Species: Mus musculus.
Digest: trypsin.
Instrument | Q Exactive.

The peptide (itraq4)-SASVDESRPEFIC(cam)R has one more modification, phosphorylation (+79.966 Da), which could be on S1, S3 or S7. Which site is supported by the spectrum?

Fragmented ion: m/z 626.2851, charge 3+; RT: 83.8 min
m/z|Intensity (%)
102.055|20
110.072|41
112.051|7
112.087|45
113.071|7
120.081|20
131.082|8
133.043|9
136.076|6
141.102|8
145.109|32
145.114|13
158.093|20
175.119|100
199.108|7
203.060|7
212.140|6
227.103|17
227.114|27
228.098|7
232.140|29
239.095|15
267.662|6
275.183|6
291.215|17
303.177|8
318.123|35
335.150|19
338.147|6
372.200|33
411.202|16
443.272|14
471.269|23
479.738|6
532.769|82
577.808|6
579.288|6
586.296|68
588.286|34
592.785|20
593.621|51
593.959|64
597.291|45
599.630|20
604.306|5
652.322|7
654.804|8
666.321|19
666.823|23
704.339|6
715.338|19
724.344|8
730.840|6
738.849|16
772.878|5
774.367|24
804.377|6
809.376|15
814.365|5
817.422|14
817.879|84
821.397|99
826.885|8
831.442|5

Modification at S3 explains b1 at 232.140 and b2 at 303.177; modification at S1 does not. A fit to y8(2+) at 532.769, y9(2+) at 597.291 and y10(2+) at 654.804 is obtained with S3 and not with S7. The peptide is (itraq4)-SAS(ph)VDESRPEFIC(cam)R, with the modification on S3.

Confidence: firm, 99%
Fragment annotation: 102.055 is immonium E | 112.087 is immonium R-17 | 120.081 is immonium F | 133.043 is immonium C(cam) | 145.109 is whole tag | 158.093 is y1-17 | 175.119 is y1 | 199.108 is int PE-28 | 227.103 is int PE | 232.140 is b1 | 275.183 is a2 | 303.177 is b2 | 318.123 is y2-17 | 335.150 is y2 | 372.200 is b3-98 | 411.202 is y6(2+) | 471.269 is b4-98 | 479.738 is b8-98(2+) | 532.769 is y8(2+) | 586.296 is b5-98 | 588.286 is y9-18(2+) | 592.785 is b10-98(2+) | 593.621 is p-98(3+) | 593.959 is p-98(3+)+i | 597.291 is y9(2+) | 654.804 is y10(2+) | 666.321 is b11-98(2+) | 666.823 is b11-98(2+)+i | 704.339 is y11(2+) | 715.338 is b6-98 | 724.344 is y5 | 738.849 is y12-98(2+) | 774.367 is y13-98(2+) | 804.377 is y6-17 | 821.397 is y6